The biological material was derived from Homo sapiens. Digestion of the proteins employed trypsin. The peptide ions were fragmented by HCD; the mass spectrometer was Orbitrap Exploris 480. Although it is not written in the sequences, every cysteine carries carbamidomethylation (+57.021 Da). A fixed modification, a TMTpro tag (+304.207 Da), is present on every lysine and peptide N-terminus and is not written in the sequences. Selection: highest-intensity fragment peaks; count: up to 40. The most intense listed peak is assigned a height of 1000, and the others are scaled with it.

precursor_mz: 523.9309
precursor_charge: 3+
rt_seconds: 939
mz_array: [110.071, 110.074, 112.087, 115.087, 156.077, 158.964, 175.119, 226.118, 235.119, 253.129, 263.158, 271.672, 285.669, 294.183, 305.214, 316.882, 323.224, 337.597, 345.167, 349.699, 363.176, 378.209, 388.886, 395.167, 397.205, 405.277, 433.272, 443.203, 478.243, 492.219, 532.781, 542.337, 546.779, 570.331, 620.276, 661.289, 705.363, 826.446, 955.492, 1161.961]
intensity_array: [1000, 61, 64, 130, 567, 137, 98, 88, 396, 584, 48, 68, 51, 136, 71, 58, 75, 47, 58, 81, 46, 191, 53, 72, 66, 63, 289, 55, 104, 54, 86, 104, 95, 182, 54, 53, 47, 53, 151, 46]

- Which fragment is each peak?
  110.071 is imm(H) | 156.077 is y1+ | 226.118 is int. PQ | 235.119 is y2-H2O+ | 253.129 is y2+ | 285.669 is b2++ | 305.214 is intact tag | 349.699 is b3++ | 363.176 is y3-H2O+ | 378.209 is b4++ | 395.167 is int. GAEH | 405.277 is a1+ | 433.272 is b1+ | 478.243 is y4+ | 492.219 is y9-NH3++ | 542.337 is a2+ | 546.779 is b7++ | 570.331 is b2+ | 826.446 is b5+ | 955.492 is b6+

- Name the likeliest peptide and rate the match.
  QHQGAEHPQPH, probability 0.99

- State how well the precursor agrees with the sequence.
  That is an error of -3.8 ppm, since the calculated m/z is 523.9329.

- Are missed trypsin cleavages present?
  No.